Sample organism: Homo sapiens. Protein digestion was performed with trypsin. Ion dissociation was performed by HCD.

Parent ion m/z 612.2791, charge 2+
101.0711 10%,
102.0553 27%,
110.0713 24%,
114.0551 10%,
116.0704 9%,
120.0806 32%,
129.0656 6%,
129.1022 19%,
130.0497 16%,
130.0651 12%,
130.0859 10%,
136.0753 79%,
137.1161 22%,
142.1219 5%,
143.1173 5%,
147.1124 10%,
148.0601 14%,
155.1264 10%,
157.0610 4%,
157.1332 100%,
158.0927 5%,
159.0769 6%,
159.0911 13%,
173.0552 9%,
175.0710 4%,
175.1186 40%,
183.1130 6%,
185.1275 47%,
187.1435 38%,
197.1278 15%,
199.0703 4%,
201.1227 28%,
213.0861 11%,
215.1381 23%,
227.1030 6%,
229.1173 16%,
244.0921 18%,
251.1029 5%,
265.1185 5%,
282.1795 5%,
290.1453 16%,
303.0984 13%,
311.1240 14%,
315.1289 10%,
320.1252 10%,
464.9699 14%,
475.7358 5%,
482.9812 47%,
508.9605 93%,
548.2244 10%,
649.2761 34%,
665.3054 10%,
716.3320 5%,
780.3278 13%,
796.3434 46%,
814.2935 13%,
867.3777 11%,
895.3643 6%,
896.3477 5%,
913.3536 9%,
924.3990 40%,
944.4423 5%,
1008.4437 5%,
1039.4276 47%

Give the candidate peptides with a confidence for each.
ALDGAFTEEN(deam)R (secure)

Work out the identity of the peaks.
102.0553 (E immonium); 120.0806 (F immonium); 157.1332 (a2); 158.0927 (y1-NH3); 175.1186 (y1); 185.1275 (b2); 244.0921 (internal DGA); 290.1453 (y2); 548.2244 (y4); 649.2761 (y5); 796.3434 (y6); 867.3777 (y7); 924.3990 (y8); 1039.4276 (y9)

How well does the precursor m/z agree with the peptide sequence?
Error in ppm: -2.4 (calculated m/z 612.2806).

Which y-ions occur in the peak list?
y1, y2, y4, y5, y6, y7, y8 and y9.

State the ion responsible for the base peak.
m/z 157.1332 represents a2, namely the first 2 residues (AL), charge 1+, minus CO.